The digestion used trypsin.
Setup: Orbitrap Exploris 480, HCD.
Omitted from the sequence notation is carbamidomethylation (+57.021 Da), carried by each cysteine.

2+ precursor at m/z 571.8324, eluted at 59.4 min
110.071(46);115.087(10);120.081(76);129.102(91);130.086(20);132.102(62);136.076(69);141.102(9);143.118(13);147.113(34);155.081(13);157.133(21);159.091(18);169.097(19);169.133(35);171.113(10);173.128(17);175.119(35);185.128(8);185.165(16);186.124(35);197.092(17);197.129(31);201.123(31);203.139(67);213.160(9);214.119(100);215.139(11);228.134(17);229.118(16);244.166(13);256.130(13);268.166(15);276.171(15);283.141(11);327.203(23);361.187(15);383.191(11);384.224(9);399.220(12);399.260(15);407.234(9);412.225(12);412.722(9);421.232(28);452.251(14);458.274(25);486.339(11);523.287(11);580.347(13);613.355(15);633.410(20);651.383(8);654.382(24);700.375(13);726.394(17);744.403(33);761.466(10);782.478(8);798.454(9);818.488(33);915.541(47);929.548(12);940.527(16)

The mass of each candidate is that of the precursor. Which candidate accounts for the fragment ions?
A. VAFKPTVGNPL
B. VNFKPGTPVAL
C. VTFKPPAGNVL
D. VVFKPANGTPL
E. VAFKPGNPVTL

Result: B, VNFKPGTPVAL. Match counts for b and y ions: 2 for A, 11 for B, 3 for C, 2 for D and 2 for E.

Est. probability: 99%
Annotation: 132.10 (y1), 203.14 (y2), 399.26 (y4), 654.38 (y7), 782.48 (y8), 929.55 (y9), 214.12 (b2), 361.19 (b3), 744.40 (b7), 421.23 (b8 2+), 940.53 (b9), 185.13 (y2-H2O), 197.09 (b2-NH3), 726.39 (b7-H2O), 412.23 (b8-H2O 2+), 412.72 (b8-NH3 2+), 186.12 (a2), 256.13 (internal-PGT), 268.17 (internal-PVA), 384.22 (internal-KPGT), 452.25 (internal-PGTPV), 523.29 (internal-PGTPVA), 120.08 (imm. F)